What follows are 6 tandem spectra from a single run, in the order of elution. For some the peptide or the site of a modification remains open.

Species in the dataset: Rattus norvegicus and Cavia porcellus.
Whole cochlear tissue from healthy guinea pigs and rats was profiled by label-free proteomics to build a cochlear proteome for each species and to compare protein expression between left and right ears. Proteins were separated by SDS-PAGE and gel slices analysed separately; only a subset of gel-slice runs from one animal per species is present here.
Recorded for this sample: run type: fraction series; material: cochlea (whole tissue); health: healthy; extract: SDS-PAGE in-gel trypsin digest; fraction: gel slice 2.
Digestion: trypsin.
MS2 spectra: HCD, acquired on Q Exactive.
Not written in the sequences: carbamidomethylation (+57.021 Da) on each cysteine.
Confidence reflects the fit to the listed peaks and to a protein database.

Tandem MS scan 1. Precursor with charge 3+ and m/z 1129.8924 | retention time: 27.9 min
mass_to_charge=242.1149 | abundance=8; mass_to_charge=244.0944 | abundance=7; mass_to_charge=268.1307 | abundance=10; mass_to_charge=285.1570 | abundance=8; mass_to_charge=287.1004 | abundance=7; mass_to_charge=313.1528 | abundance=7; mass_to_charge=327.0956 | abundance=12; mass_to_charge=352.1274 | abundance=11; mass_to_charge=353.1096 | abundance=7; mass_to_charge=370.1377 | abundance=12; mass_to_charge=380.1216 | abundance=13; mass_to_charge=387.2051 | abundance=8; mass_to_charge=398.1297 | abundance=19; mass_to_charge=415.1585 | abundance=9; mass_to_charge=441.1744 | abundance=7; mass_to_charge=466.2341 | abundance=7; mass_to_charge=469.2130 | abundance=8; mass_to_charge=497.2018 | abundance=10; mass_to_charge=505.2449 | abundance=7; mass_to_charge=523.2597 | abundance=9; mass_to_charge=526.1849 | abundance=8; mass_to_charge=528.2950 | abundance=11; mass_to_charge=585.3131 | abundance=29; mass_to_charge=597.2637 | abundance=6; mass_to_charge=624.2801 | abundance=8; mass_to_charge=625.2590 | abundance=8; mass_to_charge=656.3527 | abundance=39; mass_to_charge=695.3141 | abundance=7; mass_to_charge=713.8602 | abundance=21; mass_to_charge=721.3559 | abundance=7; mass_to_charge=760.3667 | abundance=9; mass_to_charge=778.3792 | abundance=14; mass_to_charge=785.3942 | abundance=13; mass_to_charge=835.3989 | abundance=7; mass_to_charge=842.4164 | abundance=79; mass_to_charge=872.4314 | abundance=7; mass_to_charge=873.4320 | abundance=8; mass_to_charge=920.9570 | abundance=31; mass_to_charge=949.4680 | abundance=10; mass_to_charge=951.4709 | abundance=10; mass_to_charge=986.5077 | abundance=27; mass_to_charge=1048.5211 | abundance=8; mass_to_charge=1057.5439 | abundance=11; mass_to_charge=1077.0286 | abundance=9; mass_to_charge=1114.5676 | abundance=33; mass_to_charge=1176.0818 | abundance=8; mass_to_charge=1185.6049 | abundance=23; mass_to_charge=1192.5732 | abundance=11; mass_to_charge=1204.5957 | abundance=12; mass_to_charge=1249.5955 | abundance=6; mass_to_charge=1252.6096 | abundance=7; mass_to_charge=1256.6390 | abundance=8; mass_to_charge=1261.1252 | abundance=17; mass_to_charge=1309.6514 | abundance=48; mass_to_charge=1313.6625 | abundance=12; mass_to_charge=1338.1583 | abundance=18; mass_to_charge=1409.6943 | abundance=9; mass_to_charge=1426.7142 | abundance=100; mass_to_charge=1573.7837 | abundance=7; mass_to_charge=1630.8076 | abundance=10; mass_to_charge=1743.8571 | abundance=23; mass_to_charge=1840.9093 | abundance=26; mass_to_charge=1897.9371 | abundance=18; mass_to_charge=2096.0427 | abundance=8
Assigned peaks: no ion series assigned
Ranked matches: no reliable match

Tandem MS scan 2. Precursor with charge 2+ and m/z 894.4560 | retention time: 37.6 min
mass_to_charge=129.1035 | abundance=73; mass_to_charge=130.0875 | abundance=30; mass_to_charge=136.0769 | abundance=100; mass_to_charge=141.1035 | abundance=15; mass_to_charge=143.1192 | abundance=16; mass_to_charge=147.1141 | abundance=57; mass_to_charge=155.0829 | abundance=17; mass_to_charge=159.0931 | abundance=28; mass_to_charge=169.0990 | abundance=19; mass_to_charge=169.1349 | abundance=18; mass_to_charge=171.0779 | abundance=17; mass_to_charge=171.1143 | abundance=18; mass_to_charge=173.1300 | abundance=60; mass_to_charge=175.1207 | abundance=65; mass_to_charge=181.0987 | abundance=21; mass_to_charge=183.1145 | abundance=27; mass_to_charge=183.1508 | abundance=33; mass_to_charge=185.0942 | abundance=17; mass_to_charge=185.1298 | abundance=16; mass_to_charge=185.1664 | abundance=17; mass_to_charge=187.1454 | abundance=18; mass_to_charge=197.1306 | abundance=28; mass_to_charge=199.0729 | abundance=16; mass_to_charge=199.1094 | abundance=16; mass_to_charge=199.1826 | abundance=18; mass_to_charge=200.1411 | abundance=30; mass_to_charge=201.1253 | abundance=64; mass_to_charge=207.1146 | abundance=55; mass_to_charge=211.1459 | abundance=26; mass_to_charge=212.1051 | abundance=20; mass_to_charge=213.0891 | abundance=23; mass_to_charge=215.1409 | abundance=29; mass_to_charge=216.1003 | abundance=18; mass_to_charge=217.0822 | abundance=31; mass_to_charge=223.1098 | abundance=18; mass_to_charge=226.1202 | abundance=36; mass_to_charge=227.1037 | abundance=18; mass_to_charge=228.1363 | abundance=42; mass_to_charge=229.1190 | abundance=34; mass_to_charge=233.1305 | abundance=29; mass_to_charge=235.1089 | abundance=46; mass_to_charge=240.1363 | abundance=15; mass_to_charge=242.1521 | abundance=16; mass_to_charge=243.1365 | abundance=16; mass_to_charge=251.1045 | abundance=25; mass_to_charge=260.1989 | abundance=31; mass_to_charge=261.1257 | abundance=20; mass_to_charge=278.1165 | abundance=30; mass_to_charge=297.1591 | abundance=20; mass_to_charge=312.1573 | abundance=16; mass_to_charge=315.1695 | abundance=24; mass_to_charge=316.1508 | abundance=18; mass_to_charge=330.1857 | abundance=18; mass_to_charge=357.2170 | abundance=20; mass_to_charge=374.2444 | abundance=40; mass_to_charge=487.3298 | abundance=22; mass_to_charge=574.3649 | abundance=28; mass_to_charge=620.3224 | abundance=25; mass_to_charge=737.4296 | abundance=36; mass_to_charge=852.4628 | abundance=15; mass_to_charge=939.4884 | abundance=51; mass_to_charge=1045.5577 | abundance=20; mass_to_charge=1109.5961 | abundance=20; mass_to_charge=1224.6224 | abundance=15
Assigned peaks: no ion series assigned
Ranked matches: not identified

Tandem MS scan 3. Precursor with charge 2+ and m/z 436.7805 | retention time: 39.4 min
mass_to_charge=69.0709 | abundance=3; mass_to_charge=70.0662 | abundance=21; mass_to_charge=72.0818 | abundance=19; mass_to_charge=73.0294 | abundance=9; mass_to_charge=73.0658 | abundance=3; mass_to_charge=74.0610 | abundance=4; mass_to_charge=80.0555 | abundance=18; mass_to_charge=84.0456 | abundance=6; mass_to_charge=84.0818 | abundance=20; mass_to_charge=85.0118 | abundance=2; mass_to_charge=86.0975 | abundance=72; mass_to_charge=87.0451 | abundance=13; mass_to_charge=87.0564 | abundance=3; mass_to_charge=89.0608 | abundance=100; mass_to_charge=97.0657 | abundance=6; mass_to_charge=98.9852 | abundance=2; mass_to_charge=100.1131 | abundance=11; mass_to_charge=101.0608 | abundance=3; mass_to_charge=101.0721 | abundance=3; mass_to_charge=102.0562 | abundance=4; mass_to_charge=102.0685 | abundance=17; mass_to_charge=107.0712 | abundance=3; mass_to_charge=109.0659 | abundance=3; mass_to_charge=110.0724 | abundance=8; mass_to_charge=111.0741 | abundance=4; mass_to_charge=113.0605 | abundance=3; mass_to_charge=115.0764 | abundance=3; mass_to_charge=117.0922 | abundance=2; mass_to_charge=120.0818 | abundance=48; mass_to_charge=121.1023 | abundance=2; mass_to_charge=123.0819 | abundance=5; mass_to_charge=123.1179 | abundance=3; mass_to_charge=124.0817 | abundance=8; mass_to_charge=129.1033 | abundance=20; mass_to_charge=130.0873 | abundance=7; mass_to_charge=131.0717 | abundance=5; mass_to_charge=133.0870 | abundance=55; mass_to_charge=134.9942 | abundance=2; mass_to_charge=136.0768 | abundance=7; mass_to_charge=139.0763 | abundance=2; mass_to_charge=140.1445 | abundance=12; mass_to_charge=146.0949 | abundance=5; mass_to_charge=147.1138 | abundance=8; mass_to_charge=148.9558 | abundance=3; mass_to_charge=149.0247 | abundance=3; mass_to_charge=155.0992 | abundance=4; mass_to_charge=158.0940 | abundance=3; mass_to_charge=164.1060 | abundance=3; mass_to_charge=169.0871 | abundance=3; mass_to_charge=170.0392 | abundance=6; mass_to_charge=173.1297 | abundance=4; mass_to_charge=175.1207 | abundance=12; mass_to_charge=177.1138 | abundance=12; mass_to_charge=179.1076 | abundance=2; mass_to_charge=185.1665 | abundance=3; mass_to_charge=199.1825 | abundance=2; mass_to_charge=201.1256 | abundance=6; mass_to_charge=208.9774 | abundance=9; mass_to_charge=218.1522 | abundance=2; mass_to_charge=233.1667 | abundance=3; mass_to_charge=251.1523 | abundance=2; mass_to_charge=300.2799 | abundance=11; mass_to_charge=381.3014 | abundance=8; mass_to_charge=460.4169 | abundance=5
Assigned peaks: no ion series assigned
Ranked matches: no reliable match

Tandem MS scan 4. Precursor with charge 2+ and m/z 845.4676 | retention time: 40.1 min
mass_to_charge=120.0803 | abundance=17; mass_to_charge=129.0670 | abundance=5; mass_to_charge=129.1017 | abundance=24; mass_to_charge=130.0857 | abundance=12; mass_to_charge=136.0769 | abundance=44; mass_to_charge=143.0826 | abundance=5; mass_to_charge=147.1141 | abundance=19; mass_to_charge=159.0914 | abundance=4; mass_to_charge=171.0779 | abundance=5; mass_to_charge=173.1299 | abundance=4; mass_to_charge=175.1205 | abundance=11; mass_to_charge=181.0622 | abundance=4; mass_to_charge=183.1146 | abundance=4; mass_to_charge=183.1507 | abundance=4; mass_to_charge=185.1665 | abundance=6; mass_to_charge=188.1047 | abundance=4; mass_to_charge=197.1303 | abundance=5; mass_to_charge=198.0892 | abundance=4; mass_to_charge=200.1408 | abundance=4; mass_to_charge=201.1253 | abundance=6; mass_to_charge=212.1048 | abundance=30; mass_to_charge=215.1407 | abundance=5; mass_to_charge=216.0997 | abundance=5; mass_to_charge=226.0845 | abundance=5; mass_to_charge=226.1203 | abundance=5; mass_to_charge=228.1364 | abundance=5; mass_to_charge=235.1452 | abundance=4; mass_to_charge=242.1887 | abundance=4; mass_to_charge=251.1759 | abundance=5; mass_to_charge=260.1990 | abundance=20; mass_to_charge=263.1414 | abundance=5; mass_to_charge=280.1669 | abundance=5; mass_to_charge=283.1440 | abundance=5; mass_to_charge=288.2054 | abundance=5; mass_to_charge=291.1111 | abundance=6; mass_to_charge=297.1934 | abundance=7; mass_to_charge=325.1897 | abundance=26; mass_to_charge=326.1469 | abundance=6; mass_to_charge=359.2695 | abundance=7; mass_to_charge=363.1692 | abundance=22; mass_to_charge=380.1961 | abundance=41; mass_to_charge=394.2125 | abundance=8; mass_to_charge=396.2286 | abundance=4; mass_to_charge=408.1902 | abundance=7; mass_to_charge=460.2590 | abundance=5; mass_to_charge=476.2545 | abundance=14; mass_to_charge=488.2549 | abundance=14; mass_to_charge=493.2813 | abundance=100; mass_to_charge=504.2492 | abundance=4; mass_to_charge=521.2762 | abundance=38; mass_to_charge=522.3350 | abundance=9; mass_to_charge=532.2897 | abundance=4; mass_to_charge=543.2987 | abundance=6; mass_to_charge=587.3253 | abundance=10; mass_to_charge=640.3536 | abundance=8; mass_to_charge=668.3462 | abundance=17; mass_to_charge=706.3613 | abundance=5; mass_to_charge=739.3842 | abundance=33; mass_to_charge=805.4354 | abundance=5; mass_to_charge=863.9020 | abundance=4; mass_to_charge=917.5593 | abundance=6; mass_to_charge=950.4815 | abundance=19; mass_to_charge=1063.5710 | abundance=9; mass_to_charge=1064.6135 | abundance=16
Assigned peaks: no ion series assigned
Ranked matches: no peptide assigned

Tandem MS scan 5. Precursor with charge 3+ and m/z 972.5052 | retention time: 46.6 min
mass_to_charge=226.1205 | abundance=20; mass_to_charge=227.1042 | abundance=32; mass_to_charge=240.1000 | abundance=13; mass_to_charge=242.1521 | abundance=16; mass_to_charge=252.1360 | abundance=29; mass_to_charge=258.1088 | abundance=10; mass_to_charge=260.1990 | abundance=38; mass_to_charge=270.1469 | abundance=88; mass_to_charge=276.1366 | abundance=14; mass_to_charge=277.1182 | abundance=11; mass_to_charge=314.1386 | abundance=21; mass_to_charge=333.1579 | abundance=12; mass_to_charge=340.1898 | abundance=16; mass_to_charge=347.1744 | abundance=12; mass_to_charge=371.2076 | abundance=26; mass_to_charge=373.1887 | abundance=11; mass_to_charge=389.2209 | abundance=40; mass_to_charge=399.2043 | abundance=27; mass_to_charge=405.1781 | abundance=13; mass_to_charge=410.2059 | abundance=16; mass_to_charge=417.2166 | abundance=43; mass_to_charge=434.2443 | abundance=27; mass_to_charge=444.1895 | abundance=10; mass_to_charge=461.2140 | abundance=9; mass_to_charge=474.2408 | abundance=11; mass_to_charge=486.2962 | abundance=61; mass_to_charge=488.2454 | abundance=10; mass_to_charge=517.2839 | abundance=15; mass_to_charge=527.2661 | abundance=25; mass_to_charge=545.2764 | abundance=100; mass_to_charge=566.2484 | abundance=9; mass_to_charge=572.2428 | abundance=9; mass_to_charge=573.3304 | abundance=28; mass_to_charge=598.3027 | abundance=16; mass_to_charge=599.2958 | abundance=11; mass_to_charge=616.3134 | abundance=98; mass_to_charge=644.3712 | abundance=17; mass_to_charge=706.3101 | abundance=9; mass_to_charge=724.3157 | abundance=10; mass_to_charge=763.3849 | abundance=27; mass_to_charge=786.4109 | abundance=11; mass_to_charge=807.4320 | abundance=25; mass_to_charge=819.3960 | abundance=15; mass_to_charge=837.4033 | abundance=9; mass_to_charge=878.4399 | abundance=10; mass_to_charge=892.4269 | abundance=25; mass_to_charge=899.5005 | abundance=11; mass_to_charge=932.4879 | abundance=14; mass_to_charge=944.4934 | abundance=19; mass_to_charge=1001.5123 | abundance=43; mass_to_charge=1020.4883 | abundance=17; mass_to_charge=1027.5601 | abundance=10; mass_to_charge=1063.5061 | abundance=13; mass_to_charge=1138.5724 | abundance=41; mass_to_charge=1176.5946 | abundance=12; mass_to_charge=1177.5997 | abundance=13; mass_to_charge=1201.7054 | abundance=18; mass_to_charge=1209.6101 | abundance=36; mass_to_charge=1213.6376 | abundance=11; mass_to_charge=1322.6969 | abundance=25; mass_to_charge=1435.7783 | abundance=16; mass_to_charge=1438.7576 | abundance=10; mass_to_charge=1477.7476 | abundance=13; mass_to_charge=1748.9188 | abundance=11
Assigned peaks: y3-H2O at 373.1887, y4 at 488.2454, b10-H2O^2 at 616.3134, y7 at 786.4109, y8 at 899.5005, y9 at 1027.5601, y10 at 1213.6376, y12 at 1438.7576, b12 at 1477.7476
Ranked matches:
1. NDRIEPLTFYLDPQWQLALNPSER | 90%

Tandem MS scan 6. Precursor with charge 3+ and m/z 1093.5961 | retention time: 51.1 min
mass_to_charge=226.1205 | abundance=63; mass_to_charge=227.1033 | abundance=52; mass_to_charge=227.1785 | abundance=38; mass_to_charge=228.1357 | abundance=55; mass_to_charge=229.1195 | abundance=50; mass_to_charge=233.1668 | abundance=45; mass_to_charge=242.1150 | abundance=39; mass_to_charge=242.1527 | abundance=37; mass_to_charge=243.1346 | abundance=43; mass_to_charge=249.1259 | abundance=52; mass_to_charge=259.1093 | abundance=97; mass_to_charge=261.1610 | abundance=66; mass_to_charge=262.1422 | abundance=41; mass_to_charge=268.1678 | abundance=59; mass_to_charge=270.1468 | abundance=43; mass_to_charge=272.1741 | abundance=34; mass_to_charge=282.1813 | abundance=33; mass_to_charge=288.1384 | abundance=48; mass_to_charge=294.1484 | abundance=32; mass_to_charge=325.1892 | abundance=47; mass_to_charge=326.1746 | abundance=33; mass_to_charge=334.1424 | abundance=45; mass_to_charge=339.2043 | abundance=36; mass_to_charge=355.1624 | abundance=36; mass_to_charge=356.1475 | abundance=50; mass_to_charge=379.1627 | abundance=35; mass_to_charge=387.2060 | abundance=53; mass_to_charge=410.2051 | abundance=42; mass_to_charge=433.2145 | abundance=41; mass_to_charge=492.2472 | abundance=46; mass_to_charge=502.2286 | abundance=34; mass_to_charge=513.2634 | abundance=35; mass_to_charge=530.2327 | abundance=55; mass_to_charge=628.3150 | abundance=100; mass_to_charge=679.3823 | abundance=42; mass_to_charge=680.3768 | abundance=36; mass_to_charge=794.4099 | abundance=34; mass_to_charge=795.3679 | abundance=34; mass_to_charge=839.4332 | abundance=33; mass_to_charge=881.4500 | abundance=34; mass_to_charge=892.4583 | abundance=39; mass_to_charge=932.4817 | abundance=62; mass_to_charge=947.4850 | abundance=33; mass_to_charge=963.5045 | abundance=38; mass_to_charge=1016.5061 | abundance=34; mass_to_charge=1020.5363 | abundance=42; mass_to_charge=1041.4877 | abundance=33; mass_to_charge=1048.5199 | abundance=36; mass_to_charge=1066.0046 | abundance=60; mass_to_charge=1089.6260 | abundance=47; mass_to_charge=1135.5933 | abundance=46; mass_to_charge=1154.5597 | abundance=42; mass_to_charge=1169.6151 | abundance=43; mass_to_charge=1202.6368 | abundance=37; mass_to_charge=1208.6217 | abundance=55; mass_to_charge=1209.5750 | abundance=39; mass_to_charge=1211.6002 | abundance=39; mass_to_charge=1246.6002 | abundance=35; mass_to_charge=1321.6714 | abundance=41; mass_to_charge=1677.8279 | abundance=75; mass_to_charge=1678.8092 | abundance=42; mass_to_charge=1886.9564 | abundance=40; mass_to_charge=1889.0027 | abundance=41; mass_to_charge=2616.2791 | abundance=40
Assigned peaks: no ion series assigned
Ranked matches: unknown